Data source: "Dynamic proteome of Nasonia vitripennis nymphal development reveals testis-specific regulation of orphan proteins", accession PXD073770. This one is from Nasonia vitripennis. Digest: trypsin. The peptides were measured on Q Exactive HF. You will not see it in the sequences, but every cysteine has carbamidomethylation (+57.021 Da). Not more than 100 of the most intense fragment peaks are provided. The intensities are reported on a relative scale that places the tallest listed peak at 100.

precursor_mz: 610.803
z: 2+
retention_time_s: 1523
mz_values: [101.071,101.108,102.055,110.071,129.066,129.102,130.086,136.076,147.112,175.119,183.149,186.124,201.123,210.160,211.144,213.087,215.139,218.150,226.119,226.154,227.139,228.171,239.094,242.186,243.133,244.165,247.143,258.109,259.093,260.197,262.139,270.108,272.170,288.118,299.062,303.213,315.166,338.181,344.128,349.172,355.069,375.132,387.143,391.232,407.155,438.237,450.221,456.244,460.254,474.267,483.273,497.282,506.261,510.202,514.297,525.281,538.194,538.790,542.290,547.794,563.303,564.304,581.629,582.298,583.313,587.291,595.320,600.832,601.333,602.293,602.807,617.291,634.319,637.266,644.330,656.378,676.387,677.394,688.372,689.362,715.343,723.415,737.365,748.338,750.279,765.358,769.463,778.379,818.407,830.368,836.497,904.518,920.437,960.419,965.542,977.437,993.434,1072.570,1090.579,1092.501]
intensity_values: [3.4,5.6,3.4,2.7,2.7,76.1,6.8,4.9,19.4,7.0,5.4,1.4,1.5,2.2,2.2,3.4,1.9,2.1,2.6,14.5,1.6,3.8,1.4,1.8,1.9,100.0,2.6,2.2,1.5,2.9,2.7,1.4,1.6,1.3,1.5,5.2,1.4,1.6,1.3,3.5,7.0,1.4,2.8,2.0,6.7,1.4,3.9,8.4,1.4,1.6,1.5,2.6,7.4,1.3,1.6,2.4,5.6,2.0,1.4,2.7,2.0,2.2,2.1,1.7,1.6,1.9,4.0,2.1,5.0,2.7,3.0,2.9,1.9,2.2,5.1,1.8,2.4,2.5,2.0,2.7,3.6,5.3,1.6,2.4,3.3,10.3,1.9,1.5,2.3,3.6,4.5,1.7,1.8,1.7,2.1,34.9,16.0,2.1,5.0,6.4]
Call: KVYDQMPDPK
Conf.: near certain, 99%
PTMs: none; Calculated mass: 1219.5907 Da; Source protein: Probable NADH dehydrogenase [ubiquinone] iron-sulfur protein 7, mitochondrial (A0A7M7QRQ9); Protein positions: 140-149
Marked peaks:
- immonium Q, 101.071
- a1, 101.108
- y1-H2O, 129.102
- y1-NH3, 130.086
- immonium Y, 136.076
- y1, 147.112
- b2-H2O, 210.160
- b2-NH3, 211.144
- int PD, 213.087
- y2-H2O, 226.154
- y2-NH3, 227.139
- b2, 228.171
- y2, 244.165
- int MPD, 344.128
- y6-H2O²⁺, 349.172
- int DQM, 375.132
- b3, 391.232
- int YDQ, 407.155
- y4-H2O, 438.237
- y4, 456.244
- b4, 506.261
- int YDQM, 538.194
- precursor-NH3²⁺, 602.293
- b5-NH3, 617.291
- b5, 634.319
- y6, 715.343
- a6, 737.365
- b6-NH3, 748.338
- b6, 765.358
- y7, 830.368
- b8-NH3, 960.419
- b8, 977.437
- y8, 993.434
- y9, 1092.501
Further peaks fit a co-eluting peptide: KGENIIITSDK (2+), giving b2 186.124, y2 262.139, b3 315.166, y4 450.221, b5 542.290, y5 563.303, y6 676.387